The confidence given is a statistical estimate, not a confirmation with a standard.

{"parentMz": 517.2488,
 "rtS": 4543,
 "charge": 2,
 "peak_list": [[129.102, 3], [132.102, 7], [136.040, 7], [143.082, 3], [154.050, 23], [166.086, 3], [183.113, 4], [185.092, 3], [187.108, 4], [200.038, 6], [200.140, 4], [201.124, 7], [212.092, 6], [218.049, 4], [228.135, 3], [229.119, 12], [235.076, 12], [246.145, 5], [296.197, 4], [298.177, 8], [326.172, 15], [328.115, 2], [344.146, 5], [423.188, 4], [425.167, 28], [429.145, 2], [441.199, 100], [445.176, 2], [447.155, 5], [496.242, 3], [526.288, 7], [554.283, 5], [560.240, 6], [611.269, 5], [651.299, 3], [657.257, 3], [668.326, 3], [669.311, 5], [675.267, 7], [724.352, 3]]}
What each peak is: 132.102: y1 +L; 246.145: y2 +N; 235.076: b2 +SM[+15.9949]; 447.155: b4 +PD; 560.240: b5 +I; 675.267: b6 +D; 228.135: y2-H2O; 229.119: y2-NH3; 429.145: b4-H2O; 496.242: b5-CH4SO; 611.269: b6-CH4SO; 657.257: b6-H2O; 724.352: b7-CH4SO
Sequence: SM[+15.9949]PDIDLNL
Est. probability: 45%
Competing matches: SM[+15.9949]PDLDLNL [45%]
Neutral mass: 1032.483 Da

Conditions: The biological source of the sample is Homo sapiens. Protease digestion: not performed. Which instrument? Orbitrap Fusion.